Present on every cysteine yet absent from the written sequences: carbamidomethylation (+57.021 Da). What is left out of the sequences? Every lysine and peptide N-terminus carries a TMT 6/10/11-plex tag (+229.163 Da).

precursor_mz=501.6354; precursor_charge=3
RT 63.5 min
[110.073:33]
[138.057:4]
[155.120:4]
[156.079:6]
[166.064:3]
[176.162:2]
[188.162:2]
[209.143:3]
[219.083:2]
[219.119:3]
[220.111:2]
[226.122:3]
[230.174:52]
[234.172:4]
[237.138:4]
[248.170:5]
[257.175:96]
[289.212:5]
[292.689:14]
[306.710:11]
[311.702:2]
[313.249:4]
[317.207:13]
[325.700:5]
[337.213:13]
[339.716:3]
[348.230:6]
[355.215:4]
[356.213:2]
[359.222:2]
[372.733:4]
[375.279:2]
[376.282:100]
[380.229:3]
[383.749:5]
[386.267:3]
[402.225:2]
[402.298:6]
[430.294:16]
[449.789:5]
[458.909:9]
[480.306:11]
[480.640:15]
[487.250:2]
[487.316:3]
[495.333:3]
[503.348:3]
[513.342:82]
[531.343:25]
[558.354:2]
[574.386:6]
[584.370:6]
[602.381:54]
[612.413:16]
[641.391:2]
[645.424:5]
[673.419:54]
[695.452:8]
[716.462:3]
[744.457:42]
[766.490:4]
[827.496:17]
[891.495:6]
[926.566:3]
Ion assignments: y1 at 376.28, y2 at 513.34, y2^2 at 257.18, y3 at 612.41, y3^2 at 306.71, y4^2 at 380.23, b1 at 317.21, b2 at 430.29, b3 at 531.34, b4 at 602.38, b5 at 673.42, b6 at 744.46, b7 at 891.50, y2-H2O at 495.33, y4-CH4SO at 695.45, y4-CH4SO^2 at 348.23, y5-CH4SO at 766.49, b4-H2O at 584.37, b7-CH4SO at 827.50, b8-CH4SO at 926.57, a1 at 289.21, a2 at 402.30, a3 at 503.35, a4 at 574.39, a5 at 645.42, a6 at 716.46, precursor-CH4SO^3 at 480.31, VH-CO internal at 209.14, AM(ox) internal at 219.08, VH internal at 237.14, imm(H) at 110.07, intact tag at 230.17, precursor-CH4SO^3 13C at 480.64
Peptide call: SITAAAM(ox)VHK
P(correct): 99%
Calculated monoisotopic mass: 1501.8692 Da
Protein match: CO dehydrogenase/acetyl-CoA synthase delta subunit, TIM barrel (Dhaf_2793, B8FX98)
Precursor neutral mass: 1501.884 Da
Residues the ladder does not order: none

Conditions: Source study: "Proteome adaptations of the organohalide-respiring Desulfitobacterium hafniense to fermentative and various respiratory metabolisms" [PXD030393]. Species sampled: Desulfitobacterium hafniense DCB-2. Recorded for this sample: strain: DCB-2; material: cells; extract: OFF-Gel peptide fraction; fraction: 12. Proteolysis was carried out with trypsin. Instrument = Orbitrap Fusion Lumos; fragmentation = HCD.